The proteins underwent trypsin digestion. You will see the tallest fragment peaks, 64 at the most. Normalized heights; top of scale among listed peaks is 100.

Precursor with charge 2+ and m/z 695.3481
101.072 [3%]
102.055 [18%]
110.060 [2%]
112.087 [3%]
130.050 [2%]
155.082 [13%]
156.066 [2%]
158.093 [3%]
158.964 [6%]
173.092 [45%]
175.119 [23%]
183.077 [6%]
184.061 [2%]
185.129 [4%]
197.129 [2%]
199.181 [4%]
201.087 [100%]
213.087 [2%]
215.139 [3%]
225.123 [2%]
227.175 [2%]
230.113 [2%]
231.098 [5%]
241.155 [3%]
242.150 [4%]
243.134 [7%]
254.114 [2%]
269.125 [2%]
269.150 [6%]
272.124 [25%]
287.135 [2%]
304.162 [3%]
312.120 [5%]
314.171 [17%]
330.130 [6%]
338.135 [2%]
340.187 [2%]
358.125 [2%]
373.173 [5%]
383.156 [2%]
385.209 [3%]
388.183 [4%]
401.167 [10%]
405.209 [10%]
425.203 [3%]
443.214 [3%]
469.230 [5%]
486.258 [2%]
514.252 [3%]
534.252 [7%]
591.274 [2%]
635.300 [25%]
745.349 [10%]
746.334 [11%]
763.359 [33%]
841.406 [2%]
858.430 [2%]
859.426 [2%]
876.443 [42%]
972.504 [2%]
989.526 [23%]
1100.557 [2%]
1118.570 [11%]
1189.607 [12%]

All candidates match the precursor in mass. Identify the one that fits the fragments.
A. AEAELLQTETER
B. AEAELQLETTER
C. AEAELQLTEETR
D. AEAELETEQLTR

Answer: A

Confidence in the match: 0.99
Ions assigned:
y1: 175.119
y2: 304.162
y3: 405.209
y4: 534.252
y5: 635.300
y6: 763.359
y7: 876.443
y8: 989.526
y9: 1118.570
y10: 1189.607
b2: 201.087
b3: 272.124
b4: 401.167
b5: 514.252
y1-17: 158.093
y2-17: 287.135
y3-17: 388.183
y6-18: 745.349
y6-17: 746.334
y7-18: 858.430
y8-17: 972.504
y8-18^2: 486.258
y9-18: 1100.557
b2-18: 183.077
b3-18: 254.114
b4-18: 383.156
a2: 173.092
a4: 373.173
LL-28 internal: 199.181
TE-18 internal: 213.087
EL-28 internal: 215.139
EL-18 internal: 225.123
LL internal: 227.175
QT internal: 230.113
TE internal: 231.098
LQ internal: 242.150
EL internal: 243.134
EAE-18 internal: 312.120
AEL internal: 314.171
EAE internal: 330.130
EAEL internal: 443.214
Imm-Q: 101.072
Imm-E: 102.055
Imm-R-17: 112.087